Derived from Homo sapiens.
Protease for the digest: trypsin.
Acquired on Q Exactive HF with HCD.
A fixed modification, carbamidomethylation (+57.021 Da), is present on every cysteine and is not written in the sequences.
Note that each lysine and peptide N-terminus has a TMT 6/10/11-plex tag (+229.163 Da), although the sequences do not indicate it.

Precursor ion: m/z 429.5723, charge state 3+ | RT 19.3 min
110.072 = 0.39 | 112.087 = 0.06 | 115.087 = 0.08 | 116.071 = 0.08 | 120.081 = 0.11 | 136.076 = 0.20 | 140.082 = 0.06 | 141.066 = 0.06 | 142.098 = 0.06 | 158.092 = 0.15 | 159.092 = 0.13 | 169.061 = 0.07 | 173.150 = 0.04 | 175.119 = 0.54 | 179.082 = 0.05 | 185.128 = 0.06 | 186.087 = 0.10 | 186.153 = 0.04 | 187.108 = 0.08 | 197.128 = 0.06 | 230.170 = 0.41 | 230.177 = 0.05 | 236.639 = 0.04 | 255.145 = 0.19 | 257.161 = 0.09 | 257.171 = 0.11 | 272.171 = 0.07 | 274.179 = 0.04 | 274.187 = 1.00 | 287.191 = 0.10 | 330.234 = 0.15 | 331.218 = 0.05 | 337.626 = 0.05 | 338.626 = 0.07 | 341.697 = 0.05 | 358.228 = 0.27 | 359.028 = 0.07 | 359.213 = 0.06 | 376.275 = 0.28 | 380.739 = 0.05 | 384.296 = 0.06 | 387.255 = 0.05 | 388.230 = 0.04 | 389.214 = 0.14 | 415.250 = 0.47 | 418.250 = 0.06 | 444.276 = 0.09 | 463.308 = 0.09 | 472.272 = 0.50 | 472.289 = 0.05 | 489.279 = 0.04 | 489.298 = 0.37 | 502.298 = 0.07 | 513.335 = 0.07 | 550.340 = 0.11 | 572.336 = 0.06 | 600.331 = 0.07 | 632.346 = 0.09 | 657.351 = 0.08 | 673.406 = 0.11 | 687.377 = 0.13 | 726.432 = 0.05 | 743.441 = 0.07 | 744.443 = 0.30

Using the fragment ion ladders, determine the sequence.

The precursor's neutral mass is 1285.695 Da, given m/z 429.5723 and charge 3+.

Beginning at water plus a proton (19.018), read the y ions from the C-terminus:
y1 175.119: +156.101 = R
y2 274.187: +99.068 = V
y3 389.214: +115.027 = D
y4 502.298: +113.084 = L/I
y6 687.377: +185.079 = a mass that would fit A + N, or G + Q
Going from the last y ion to the whole peptide (MH+): 599.33 = an unassigned stretch

With a proton (1.007) as the starting point, the b ladder from the N-terminus reads:
b1 287.191: +286.184 = G with the terminal +229.16
b2 358.228: +71.037 = A
b3 415.250: +57.022 = G
b4 472.272: +57.022 = G
b5 600.331: +128.059 = Q
b6 657.351: +57.020 = G

Joining the ladders at b 657.351 and y 502.298: 128.06 = Q

GAGGQGQLDVR matches; calculated mass 1285.694 Da. Caveat: nothing in these steps tells L from I.

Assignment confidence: 0.99
Marked peaks:
112.09 → Imm-R-NH3
158.09 → y1-NH3
175.12 → y1
186.09 → GQ internal
230.17 → whole tag
257.16 → y2-NH3
274.19 → y2
287.19 → b1
330.23 → a2
358.23 → b2
387.26 → a3
389.21 → y3
415.25 → b3
444.28 → a4
472.27 → b4
502.30 → y4
572.34 → a5
600.33 → b5
657.35 → b6
687.38 → y6